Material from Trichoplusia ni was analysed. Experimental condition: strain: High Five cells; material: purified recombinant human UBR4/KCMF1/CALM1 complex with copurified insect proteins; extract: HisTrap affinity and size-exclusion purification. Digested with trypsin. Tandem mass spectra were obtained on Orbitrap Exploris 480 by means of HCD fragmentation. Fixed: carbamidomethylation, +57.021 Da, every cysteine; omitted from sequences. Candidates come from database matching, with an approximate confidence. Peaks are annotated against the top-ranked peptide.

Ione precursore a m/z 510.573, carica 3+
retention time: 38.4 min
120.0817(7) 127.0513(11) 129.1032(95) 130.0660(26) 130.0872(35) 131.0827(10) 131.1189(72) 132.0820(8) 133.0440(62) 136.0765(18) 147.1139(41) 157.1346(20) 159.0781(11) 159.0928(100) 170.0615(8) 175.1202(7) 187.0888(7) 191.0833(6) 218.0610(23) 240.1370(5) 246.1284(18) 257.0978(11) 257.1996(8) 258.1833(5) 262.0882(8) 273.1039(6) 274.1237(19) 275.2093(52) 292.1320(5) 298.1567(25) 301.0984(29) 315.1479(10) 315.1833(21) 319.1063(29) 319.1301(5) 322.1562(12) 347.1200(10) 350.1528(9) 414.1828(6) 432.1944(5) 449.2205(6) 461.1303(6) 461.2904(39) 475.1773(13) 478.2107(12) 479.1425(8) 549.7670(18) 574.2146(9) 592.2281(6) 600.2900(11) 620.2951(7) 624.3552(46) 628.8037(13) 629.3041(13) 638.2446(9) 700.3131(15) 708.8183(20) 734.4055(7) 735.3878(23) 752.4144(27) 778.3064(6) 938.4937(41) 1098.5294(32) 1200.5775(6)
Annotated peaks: 129.1032 y1-H2O; 130.0872 y1-NH3; 131.0827 int. GT-CO; 133.0440 imm. C(cam); 136.0765 imm. Y; 147.1139 y1; 159.0781 int. GT; 159.0928 imm. W; 218.0610 int. CG; 246.1284 a2; 257.1996 y2-H2O; 258.1833 y2-NH3; 262.0882 int. TC; 274.1237 b2; 275.2093 y2; 292.1320 int. QY; 315.1479 int. WQ; 315.1833 int. WK; 322.1562 int. YW-CO; 347.1200 int. CW; 350.1528 int. YW; 414.1828 b4-H2O; 432.1944 b4; 461.2904 y3; 475.1773 int. CWQ; 478.2107 int. WQY; 479.1425 int. CGTC; 549.7670 y7++; 574.2146 b5-H2O; 592.2281 b5; 600.2900 y8++; 620.2951 y9-NH3++; 624.3552 y4; 628.8037 y9++; 629.3041 y9++ M+1; 638.2446 int. CWQY; 708.8183 y10++; 735.3878 y5-NH3; 752.4144 y5; 778.3064 b6; 938.4937 y6; 1098.5294 y7
Best match: LCGTCWQYWKK
Conf.: 99%
Monoisotopic mass: 1528.6955 Da
Cleavages seen: 10 of 10
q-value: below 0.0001
Source protein: Metastasis-associated protein MTA3 (LOC113504993, A0A7E5WRR6)
Residues: 440-450
Organism: Trichoplusia ni
Order taken from the database: none